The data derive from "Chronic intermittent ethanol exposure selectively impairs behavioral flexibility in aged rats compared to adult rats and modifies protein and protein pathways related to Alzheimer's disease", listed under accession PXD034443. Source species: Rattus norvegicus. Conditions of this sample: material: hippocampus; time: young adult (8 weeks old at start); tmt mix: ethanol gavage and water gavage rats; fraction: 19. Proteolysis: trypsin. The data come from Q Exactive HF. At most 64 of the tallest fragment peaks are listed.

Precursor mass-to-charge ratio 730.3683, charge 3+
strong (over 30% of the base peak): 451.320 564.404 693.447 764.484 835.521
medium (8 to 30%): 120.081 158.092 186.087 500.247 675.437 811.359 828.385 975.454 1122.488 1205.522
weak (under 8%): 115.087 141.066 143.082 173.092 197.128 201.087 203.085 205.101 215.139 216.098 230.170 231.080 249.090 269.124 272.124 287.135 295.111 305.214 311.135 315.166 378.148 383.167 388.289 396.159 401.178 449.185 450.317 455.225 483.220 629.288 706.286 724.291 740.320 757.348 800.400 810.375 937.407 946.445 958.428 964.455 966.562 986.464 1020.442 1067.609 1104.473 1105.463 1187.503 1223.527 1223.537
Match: NATNVEQAFM[Oxidation]TMAAEIK[TMTpro], 99%
Modifications: oxidation on M10 and a TMTpro tag on K17 | Molecular formula: C87[13C]7H154N22[15N]2O31S2 | Theoretical neutral mass: 2188.0829 Da | Cleavages seen: 15 of 16 | Order taken from the database: N1-A2
Peak identities: 115.087 = AA-CO internal | 120.081 = immonium F | 143.082 = AA internal | 158.092 = a2+ | 173.092 = AT internal | 186.087 = b2+ | 201.087 = AE internal | 203.085 = MA internal | 216.098 = TN internal | 231.080 = M[Oxidation]T-H2O internal | 249.090 = M[Oxidation]T internal | 269.124 = b3-H2O+ | 272.124 = AAE internal | 287.135 = b3+ | 295.111 = FM[Oxidation] internal | 305.214 = cleaved tag | 315.166 = TNV internal | 378.148 = FM[Oxidation]T-H2O internal | 383.167 = b4-H2O+ | 396.159 = FM[Oxidation]T internal | 401.178 = b4+ | 451.320 = y1+ | 483.220 = b5-NH3+ | 500.247 = b5+ | 564.404 = y2+ | 629.288 = b6+ | 675.437 = y3-H2O+ | 693.447 = y3+ | 740.320 = b7-NH3+ | 757.348 = b7+ | 764.484 = y4+ | 810.375 = b8-H2O+ | 811.359 = b8-NH3+ | 828.385 = b8+ | 835.521 = y5+ | 958.428 = b9-NH3+ | 966.562 = y6+ | 975.454 = b9+ | 1067.609 = y7+ | 1104.473 = b10-H2O+ | 1105.463 = b10-NH3+ | 1122.488 = b10+ | 1205.522 = b11-H2O+ | 1223.537 = b11+